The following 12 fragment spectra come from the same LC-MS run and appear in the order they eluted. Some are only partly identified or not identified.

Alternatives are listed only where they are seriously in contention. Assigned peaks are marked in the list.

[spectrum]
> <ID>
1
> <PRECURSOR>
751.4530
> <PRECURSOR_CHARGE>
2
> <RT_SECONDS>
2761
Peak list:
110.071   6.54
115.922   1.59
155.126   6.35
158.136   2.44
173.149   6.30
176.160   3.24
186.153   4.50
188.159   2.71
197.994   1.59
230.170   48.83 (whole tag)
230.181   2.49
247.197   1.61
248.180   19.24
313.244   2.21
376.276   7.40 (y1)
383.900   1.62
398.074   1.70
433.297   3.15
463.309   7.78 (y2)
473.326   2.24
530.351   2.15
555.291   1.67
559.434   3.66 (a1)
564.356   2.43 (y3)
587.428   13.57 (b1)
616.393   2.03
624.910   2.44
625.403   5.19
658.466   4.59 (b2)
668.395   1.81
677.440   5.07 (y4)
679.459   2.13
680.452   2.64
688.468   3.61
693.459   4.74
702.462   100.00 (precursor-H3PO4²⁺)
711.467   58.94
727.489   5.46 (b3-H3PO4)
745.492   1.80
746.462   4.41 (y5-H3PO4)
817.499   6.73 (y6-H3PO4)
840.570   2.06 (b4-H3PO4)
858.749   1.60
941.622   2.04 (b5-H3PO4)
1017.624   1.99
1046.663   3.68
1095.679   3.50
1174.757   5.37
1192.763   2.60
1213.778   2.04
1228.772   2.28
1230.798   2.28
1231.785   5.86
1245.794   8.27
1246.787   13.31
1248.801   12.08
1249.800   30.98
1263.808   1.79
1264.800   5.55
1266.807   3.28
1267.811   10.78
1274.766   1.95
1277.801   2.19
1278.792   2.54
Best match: [TMT6plex]-K[TMT6plex]AS[Phospho]ITSK[TMT6plex] - 65%; [TMT6plex]-K[TMT6plex]AS[Phospho]LTSK[TMT6plex] - 35%
Measured neutral mass: 1500.891 Da

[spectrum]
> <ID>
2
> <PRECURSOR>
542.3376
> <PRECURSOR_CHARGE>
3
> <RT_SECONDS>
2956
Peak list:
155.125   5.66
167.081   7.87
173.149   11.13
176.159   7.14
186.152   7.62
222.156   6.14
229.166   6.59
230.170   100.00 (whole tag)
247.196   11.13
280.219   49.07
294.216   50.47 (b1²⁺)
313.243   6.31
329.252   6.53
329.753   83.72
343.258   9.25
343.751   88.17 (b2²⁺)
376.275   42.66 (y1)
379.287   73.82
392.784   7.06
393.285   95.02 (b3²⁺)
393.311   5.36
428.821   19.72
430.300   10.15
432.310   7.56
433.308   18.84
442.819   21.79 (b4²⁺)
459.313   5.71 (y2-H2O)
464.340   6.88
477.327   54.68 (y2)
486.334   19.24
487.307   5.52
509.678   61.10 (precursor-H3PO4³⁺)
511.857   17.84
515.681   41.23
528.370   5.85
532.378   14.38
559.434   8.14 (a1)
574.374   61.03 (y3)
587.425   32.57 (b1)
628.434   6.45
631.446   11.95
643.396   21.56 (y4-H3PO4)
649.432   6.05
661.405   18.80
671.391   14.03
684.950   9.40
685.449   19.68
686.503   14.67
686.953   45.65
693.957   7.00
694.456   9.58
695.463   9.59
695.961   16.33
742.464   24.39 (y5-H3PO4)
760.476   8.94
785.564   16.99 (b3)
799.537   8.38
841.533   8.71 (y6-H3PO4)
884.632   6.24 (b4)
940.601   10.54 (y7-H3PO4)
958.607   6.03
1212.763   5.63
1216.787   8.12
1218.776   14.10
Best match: [TMT6plex]-K[TMT6plex]VVVS[Phospho]PTK[TMT6plex] - 99%
PTMs: a TMT 6/10/11-plex tag on the N-terminus, a TMT 6/10/11-plex tag on K1, phosphorylation on S5 and a TMT 6/10/11-plex tag on K8 | Molecular formula: C63[13C]12H133N13[15N]3O20P | Theoretical neutral mass: 1623.9933 Da | Cleavages seen: 7 of 7 | Measured neutral mass: 1623.991 Da | Order taken from the database: none

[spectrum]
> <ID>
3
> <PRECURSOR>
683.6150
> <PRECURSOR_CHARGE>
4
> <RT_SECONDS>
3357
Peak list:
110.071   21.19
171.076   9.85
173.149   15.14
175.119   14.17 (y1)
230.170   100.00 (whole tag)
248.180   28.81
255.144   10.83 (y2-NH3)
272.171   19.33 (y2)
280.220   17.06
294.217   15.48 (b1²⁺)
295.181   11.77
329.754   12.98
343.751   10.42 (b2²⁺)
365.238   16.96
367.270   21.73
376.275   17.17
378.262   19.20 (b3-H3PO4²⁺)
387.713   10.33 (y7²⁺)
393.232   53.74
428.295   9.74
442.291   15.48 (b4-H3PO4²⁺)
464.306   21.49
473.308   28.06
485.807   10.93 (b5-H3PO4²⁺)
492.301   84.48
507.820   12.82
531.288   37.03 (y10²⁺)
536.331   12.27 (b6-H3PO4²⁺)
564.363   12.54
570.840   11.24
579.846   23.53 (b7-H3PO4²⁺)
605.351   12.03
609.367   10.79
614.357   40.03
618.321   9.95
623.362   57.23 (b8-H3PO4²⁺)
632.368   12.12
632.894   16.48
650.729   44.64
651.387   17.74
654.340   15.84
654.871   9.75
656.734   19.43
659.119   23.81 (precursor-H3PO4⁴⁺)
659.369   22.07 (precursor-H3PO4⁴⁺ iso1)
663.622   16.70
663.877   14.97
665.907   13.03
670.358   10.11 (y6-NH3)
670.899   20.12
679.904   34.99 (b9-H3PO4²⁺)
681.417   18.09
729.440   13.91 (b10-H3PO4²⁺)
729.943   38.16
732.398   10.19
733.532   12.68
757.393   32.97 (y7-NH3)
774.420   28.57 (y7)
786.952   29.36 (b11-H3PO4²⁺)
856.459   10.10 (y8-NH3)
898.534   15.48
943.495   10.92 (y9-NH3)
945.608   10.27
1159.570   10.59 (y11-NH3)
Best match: [TMT6plex]-K[TMT6plex]VS[Phospho]QSTSSLVDTSVSATSRPR - 95%
PTMs: a TMT 6/10/11-plex tag on the N-terminus, a TMT 6/10/11-plex tag on K1 and phosphorylation on S3 | Molecular formula: C105[13C]8H198N31[15N]2O42P | Theoretical neutral mass: 2730.4319 Da | Cleavages seen: 6 of 20 | Measured neutral mass: 2730.431 Da | Order taken from the database: S3-D11, T12-V14, S15-R19

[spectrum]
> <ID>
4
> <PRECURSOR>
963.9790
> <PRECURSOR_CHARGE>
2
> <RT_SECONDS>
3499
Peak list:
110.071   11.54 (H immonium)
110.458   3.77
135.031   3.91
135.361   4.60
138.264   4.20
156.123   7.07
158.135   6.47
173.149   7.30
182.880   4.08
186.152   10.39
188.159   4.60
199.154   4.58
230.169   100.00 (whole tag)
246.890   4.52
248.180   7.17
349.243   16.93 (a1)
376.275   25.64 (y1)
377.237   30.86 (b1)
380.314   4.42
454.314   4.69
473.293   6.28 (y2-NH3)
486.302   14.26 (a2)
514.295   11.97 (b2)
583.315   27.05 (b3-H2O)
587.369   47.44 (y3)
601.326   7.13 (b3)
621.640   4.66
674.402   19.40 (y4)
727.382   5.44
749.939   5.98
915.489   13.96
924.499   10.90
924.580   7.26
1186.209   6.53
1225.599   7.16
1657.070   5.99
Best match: [TMT6plex]-FHSPS[Phospho]TTWSPNK[TMT6plex] - 35%; [TMT6plex]-FHSPST[Phospho]TWSPNK[TMT6plex] - 25%; [TMT6plex]-FHS[Phospho]PSTTWSPNK[TMT6plex] - 15%; [TMT6plex]-FHSPSTT[Phospho]WSPNK[TMT6plex] - 15%
Measured neutral mass: 1925.943 Da

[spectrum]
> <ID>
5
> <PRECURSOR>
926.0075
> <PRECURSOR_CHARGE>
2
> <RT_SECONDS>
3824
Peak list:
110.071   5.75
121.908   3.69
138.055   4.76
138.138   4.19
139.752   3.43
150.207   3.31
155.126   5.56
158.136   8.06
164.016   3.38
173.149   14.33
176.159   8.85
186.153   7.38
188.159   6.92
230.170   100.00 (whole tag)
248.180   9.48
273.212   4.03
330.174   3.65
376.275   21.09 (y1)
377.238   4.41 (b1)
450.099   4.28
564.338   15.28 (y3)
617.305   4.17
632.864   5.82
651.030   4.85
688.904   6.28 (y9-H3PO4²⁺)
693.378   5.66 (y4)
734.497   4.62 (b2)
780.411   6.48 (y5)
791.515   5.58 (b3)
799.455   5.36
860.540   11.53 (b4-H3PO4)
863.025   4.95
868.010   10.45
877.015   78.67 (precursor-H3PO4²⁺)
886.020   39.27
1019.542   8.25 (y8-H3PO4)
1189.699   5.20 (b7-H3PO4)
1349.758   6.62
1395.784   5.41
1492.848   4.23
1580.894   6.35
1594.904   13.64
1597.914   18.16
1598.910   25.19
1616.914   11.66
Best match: [TMT6plex]-FK[TMT6plex]GS[Phospho]LSEGMK[TMT6plex] - 98%
PTMs: a TMT 6/10/11-plex tag on the N-terminus, a TMT 6/10/11-plex tag on K2, phosphorylation on S4 and a TMT 6/10/11-plex tag on K10 | Molecular formula: C71[13C]12H139N15[15N]3O24PS | Theoretical neutral mass: 1849.9982 Da | Cleavages seen: 7 of 9 | Measured neutral mass: 1850.000 Da | Order taken from the database: S4-L5, G8-M9

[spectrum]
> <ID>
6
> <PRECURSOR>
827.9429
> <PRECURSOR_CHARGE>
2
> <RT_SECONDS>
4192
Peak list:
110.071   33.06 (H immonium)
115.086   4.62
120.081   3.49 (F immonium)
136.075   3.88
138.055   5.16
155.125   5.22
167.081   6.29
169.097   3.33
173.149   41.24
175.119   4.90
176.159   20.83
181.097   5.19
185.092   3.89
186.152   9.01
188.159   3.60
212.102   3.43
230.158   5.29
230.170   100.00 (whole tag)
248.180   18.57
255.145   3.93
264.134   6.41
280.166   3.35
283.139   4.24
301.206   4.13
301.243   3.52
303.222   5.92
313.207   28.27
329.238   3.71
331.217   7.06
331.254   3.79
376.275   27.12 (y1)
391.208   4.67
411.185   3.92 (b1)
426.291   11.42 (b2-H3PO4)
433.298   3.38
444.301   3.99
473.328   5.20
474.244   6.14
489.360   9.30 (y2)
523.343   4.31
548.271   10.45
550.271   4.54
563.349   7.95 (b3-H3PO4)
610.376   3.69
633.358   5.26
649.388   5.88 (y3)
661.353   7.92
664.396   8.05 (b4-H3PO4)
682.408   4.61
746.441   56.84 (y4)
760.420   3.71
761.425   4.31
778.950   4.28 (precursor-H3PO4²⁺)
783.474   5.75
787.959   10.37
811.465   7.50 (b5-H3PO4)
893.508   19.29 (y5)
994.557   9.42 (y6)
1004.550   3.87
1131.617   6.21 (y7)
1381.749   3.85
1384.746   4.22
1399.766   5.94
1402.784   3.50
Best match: [TMT6plex]-T[Phospho]IHTFPC[Carbamidomethyl]LK[TMT6plex] - 99%
PTMs: a TMT 6/10/11-plex tag on the N-terminus, phosphorylation on T1, carbamidomethylation on C7 and a TMT 6/10/11-plex tag on K9 | Molecular formula: C67[13C]8H122N15[15N]2O20PS | Theoretical neutral mass: 1653.8719 Da | Cleavages seen: 8 of 8 | Measured neutral mass: 1653.871 Da | Order taken from the database: none

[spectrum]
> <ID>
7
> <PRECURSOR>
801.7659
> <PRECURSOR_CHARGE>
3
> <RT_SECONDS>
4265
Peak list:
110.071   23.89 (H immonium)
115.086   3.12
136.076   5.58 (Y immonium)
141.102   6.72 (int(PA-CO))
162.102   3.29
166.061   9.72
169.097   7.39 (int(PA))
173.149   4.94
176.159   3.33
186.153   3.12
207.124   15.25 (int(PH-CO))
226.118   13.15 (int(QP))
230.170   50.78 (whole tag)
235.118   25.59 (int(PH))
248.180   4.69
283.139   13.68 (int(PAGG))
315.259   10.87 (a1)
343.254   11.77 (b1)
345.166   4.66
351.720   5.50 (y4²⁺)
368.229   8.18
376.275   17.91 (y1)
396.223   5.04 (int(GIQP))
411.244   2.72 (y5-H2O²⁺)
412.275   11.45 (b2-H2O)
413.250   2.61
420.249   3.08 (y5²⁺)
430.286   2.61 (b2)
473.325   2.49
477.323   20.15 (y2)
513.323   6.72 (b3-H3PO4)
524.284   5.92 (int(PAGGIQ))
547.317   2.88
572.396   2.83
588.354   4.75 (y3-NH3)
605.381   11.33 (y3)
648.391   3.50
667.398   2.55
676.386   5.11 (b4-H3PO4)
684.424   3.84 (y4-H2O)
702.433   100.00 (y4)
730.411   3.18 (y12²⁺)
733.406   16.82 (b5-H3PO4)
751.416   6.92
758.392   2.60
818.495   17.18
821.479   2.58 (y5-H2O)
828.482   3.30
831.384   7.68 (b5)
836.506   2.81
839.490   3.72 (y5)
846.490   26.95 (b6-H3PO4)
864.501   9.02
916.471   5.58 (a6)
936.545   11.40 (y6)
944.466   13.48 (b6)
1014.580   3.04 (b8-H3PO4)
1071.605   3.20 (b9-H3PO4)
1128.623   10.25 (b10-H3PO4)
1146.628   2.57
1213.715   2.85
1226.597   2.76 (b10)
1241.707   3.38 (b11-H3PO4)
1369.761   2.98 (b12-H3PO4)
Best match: [TMT6plex]-IST[Phospho]YGLPAGGIQPHPQTK[TMT6plex] - 80%; [TMT6plex]-IS[Phospho]TYGLPAGGIQPHPQTK[TMT6plex] - 20%
Measured neutral mass: 2402.276 Da

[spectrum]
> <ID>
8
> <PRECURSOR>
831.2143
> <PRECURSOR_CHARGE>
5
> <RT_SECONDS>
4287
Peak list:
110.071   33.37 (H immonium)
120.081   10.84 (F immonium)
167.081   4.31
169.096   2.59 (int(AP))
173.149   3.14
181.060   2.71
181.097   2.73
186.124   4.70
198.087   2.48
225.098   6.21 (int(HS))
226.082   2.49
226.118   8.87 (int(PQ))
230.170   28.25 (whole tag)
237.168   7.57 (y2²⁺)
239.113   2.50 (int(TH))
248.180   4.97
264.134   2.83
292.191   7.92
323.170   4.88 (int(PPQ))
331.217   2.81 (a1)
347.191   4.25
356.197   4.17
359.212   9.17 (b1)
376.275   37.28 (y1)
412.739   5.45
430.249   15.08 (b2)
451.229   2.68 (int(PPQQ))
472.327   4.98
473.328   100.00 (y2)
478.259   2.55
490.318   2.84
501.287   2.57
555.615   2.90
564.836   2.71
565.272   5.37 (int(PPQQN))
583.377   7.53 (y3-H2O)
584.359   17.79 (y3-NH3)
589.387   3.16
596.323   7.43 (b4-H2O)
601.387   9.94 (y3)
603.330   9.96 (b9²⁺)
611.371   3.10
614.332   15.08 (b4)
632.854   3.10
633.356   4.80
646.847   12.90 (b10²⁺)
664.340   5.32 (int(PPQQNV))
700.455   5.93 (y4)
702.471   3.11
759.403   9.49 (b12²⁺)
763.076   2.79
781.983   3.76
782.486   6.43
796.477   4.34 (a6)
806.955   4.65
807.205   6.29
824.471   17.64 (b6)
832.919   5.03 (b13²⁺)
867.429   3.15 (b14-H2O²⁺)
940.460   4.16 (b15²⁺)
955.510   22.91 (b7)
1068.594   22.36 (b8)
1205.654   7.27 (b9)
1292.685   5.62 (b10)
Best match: [TMT6plex]-EAPSPLMIHSPQM[Oxidation]SQFQSLTHQS[Phospho]PPQQNVQPK[TMT6plex] - 70%; [TMT6plex]-EAPSPLMIHSPQM[Oxidation]SQFQS[Phospho]LTHQSPPQQNVQPK[TMT6plex] - 10%; [TMT6plex]-EAPSPLMIHSPQM[Oxidation]S[Phospho]QFQSLTHQSPPQQNVQPK[TMT6plex] - 10%; [TMT6plex]-EAPSPLMIHSPQM[Oxidation]SQFQSLT[Phospho]HQSPPQQNVQPK[TMT6plex] - 10%
Measured neutral mass: 4151.035 Da

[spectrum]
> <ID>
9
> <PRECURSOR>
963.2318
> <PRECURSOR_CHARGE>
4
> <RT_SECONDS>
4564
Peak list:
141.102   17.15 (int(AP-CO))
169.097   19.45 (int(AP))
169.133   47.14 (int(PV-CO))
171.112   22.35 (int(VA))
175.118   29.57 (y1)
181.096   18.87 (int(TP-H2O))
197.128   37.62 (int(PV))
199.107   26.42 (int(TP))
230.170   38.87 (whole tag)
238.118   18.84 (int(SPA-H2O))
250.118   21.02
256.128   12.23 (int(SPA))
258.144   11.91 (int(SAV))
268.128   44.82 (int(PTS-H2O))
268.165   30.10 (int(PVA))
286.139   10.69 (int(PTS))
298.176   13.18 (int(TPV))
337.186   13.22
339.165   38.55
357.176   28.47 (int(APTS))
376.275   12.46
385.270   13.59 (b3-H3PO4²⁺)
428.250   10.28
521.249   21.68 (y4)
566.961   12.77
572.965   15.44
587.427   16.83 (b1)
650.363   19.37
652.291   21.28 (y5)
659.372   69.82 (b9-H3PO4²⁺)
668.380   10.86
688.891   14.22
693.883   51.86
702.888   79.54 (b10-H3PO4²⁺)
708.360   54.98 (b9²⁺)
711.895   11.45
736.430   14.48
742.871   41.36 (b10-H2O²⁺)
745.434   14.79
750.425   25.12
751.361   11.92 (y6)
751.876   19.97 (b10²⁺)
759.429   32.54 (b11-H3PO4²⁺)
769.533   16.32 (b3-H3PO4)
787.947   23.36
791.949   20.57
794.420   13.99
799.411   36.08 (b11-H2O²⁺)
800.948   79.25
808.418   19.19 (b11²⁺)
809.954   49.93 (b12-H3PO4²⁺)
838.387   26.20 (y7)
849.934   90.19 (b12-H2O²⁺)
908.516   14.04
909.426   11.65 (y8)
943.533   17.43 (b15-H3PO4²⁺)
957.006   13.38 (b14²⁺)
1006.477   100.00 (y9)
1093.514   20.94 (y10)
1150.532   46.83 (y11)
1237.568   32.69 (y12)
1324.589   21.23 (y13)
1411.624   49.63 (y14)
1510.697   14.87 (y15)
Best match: [TMT6plex]-K[TMT6plex]LS[Phospho]TTGSSDSITPVAPTSAVSSSGSPASVMTNMR - 80%
Measured neutral mass: 3848.898 Da

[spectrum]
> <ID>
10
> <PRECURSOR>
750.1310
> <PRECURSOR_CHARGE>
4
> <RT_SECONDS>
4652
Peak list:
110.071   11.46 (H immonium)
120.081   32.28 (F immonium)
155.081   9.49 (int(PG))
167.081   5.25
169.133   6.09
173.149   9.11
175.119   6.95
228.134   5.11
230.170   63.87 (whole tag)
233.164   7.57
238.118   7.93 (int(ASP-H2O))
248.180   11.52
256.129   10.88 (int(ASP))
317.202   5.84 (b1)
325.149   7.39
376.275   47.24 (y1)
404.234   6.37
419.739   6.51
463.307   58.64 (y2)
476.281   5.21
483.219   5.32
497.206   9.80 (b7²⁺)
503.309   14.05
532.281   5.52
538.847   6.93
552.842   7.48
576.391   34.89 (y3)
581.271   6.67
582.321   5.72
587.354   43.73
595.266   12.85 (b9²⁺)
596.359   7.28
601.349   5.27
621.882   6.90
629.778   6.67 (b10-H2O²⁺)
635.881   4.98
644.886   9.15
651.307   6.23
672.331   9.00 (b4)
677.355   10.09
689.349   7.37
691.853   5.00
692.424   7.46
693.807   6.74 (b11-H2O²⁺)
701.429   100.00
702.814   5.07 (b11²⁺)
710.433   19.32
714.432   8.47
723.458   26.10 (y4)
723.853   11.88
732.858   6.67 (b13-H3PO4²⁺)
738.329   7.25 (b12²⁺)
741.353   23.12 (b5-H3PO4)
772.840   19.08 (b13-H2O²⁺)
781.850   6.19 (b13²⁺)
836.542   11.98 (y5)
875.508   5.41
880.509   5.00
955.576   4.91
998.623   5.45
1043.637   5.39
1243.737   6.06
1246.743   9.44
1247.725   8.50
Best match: [TMT6plex]-SM[Oxidation]AHS[Phospho]PGPVSQASPGTSSAVLFLSK[TMT6plex] - 99%
PTMs: a TMT 6/10/11-plex tag on the N-terminus, oxidation on M2, phosphorylation on S5 and a TMT 6/10/11-plex tag on K25 | Molecular formula: C122[13C]8H212N31[15N]2O43PS | Theoretical neutral mass: 2996.5084 Da | Cleavages seen: 12 of 24 | Measured neutral mass: 2996.495 Da | Order taken from the database: M2-H4, S5-G7, P8-V9, S10-Q11, P14-V20

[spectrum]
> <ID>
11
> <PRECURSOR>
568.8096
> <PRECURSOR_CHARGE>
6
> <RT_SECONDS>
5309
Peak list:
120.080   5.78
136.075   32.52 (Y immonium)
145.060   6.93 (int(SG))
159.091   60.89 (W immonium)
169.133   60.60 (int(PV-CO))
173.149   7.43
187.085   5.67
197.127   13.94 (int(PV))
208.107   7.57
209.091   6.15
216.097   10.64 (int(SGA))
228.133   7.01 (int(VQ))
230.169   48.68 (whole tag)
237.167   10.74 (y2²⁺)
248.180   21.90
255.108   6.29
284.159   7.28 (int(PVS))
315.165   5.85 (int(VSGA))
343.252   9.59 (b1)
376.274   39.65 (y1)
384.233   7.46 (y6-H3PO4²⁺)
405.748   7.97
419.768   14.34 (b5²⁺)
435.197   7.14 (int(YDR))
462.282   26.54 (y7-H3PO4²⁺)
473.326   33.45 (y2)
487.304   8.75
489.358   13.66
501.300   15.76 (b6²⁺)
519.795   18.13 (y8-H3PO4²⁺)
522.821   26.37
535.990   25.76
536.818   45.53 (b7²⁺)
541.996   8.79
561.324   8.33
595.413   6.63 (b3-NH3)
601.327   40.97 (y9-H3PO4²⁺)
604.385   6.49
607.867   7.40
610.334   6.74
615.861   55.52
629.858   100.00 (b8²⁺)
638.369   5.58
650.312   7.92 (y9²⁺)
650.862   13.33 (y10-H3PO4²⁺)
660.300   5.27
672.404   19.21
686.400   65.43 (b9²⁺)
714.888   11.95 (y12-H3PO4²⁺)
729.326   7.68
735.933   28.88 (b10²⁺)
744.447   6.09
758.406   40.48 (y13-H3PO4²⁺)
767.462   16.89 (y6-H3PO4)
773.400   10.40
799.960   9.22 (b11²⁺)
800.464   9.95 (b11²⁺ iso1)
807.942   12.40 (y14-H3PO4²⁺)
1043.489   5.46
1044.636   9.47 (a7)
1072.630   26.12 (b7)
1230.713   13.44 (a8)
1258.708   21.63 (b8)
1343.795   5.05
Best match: [TMT6plex]-LIRPEYAWIVQPVSGAVYDRPGAS[Phospho]PK[TMT6plex] - 99%
PTMs: a TMT 6/10/11-plex tag on the N-terminus, phosphorylation on S24 and a TMT 6/10/11-plex tag on K26 | Molecular formula: C149[13C]8H246N37[15N]2O43P | Theoretical neutral mass: 3406.8208 Da | Cleavages seen: 11 of 25 | Measured neutral mass: 3406.814 Da | Order taken from the database: I2-E5, P12-V17, Y18-S24

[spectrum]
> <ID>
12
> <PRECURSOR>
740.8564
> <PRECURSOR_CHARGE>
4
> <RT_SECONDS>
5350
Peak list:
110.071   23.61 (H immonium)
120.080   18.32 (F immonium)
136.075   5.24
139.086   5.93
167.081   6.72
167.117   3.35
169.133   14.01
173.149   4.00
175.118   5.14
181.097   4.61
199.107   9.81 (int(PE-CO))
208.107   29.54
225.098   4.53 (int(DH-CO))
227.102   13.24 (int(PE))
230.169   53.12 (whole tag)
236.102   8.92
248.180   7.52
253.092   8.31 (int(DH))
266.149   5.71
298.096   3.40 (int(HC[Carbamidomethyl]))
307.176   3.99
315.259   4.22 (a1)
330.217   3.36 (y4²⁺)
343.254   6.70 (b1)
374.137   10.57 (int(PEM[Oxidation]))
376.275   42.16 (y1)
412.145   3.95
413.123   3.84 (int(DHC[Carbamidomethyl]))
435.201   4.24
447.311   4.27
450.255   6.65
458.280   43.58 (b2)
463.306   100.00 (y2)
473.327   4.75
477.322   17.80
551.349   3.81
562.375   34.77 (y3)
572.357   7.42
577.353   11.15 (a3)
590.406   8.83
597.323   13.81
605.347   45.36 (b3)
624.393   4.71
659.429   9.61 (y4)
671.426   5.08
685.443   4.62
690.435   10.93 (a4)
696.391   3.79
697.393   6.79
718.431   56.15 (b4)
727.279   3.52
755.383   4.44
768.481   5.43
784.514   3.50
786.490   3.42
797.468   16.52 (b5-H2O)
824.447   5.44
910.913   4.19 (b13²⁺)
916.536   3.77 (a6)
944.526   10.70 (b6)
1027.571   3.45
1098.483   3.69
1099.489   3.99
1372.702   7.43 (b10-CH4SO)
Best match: [TMT6plex]-LDFLPEM[Oxidation]MVDHC[Carbamidomethyl]SLNSS[Phospho]PVSK[TMT6plex] - 65%; [TMT6plex]-LDFLPEMM[Oxidation]VDHC[Carbamidomethyl]SLNS[Phospho]SPVSK[TMT6plex] - 15%; [TMT6plex]-LDFLPEM[Oxidation]MVDHC[Carbamidomethyl]SLNS[Phospho]SPVSK[TMT6plex] - 15%
Measured neutral mass: 2959.396 Da

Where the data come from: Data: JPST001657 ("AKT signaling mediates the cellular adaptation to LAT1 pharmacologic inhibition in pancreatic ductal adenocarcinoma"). Organism(s): Homo sapiens. Proteins were proteolysed with trypsin. Spectrometer: Q Exactive.